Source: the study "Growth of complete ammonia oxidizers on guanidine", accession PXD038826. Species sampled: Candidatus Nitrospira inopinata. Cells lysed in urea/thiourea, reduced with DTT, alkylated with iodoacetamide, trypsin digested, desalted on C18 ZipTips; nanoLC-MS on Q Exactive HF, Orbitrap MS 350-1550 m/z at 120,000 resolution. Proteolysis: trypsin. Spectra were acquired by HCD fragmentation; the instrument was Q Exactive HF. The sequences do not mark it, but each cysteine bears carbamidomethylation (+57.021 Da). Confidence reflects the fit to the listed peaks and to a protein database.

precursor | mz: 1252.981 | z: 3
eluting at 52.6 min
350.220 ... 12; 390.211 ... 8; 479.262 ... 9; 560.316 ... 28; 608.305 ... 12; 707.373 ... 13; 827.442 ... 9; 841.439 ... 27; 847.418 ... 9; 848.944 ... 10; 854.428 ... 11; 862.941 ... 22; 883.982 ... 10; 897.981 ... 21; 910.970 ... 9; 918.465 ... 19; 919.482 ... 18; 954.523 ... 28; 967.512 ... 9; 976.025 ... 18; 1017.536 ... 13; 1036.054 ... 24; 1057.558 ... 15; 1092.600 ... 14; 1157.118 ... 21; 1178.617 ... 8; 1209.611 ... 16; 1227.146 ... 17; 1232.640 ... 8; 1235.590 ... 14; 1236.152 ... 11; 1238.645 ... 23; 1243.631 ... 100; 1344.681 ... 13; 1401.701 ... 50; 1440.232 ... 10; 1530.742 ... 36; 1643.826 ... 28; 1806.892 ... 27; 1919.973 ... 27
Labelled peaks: 390.21 is y4, 560.32 is y6 +AV, 918.47 is y10, 1017.54 is y11 +V, 1243.63 is y13 +PE, 1344.68 is y14 +T, 1401.70 is y15 +G, 1530.74 is y16 +E, 1643.83 is y17 +L, 1806.89 is y18 +Y, 1919.97 is y19 +L, 1440.23 is y28(2+), 350.22 is b3 +LVH, 479.26 is b4 +E, 608.31 is b5 +E, 707.37 is b6 +V, 862.94 is b15(2+), 919.48 is b16(2+) +I, 976.03 is b17(2+) +L, 1057.56 is b18(2+) +Y, 1178.62 is b20(2+) +LE, 854.43 is b15-NH3(2+), 910.97 is b16-NH3(2+), 967.51 is b17-NH3(2+)
Proposed peptide: LVHEEVK[+43.0058]HSSGLLDHILYLEGTPEVGSVDAVASGR (prob. 0.85)
Formula: C164H262N46O55 | Calculated mass: 3755.9119 Da | Bond coverage: 17 of 34 | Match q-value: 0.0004 | From protein: Bacterioferritin (bfrA, A0A0S4KWQ3) | Position in protein: 47-81 | Observed mass: 3755.921 Da | Order not shown by the fragments: L1-H3, H8-H15, P23-E24, G26-D29, A30-V31, A32-R35